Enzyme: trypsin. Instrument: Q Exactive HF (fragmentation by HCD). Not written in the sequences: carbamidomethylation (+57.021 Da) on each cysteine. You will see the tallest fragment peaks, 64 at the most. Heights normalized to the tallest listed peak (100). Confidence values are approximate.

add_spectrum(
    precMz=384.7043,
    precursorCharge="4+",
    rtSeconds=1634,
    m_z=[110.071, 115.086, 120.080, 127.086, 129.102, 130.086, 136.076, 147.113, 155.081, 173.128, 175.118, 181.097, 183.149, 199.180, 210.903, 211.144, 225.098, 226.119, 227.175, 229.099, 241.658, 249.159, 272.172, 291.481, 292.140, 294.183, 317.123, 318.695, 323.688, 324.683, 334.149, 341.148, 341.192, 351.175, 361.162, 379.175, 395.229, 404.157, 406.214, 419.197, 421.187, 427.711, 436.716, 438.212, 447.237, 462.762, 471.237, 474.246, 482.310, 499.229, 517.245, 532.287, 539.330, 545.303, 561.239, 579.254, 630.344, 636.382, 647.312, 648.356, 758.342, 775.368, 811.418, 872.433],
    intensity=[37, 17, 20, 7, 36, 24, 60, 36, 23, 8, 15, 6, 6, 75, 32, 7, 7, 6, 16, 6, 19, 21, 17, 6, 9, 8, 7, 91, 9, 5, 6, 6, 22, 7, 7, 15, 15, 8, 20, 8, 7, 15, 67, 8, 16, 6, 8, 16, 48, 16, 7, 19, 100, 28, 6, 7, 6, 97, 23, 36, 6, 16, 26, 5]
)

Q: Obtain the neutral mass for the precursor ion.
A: Subtract 1.00728 from the m/z and multiply the result by 4: 1534.788 Da.

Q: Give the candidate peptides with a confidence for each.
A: NVHSILPQDHTFK
Match confidence: 99%

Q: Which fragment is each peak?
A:
147.113: y1+ +K
294.183: y2+ +F
395.229: y3+ +T
532.287: y4+ +H
647.312: y5+ +D
775.368: y6+ +Q
872.433: y7+ +P
436.716: y7++
291.481: y7+++
351.175: b3+ +NVH
438.212: b4+ +S
129.102: y1-H2O+
130.086: y1-NH3+
758.342: y6-NH3+
427.711: y7-H2O++
334.149: b3-NH3+
421.187: b4-NH3+
323.688: b6-H2O++
579.254: internal PQDHT
110.071: immonium H
120.080: immonium F

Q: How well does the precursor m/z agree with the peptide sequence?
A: theoretical_mz=384.7046; error=-0.7 ppm.